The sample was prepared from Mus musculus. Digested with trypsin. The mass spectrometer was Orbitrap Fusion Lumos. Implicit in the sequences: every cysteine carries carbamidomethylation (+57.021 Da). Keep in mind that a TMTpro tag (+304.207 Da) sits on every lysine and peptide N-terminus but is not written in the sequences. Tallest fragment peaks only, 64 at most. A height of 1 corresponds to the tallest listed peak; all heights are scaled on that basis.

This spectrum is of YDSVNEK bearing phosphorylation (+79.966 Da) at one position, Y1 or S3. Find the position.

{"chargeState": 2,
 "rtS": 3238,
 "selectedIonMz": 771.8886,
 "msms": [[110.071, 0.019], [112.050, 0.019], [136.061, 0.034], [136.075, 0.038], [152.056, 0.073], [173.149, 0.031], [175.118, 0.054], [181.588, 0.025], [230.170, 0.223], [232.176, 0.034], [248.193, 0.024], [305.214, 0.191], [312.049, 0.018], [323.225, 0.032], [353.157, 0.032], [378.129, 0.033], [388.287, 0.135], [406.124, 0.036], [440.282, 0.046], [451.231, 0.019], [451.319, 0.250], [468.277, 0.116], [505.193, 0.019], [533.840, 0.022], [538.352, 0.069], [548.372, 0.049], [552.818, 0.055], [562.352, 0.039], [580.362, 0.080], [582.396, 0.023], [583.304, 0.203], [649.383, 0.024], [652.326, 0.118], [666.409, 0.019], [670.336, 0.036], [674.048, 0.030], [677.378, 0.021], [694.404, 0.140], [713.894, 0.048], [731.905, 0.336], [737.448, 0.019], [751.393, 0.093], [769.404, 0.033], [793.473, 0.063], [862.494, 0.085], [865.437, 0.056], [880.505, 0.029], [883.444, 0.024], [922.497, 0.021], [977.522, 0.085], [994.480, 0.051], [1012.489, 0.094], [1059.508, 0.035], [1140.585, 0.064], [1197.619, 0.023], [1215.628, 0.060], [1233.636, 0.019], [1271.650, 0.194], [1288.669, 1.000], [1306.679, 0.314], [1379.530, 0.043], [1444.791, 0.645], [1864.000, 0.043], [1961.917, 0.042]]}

With the modification on S3 there is a fit to b1 at 468.277 and b2 at 583.304; with it on Y1 there is not. With the modification at S3, the peptide reads YDS(+79.97)VNEK.

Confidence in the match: high
Peak annotations: Y immonium 136.08 | whole tag 305.21 | a1 440.28 | y1 451.32 | b1 468.28 | y2-H2O 562.35 | y2 580.36 | b2 583.30 | b3-H3PO4 652.33 | y3-NH3 677.38 | y3 694.40 | b4-H3PO4 751.39 | y4 793.47 | y5-H3PO4 862.49 | b5-H3PO4 865.44 | y6-H3PO4 977.52 | b6-H3PO4 994.48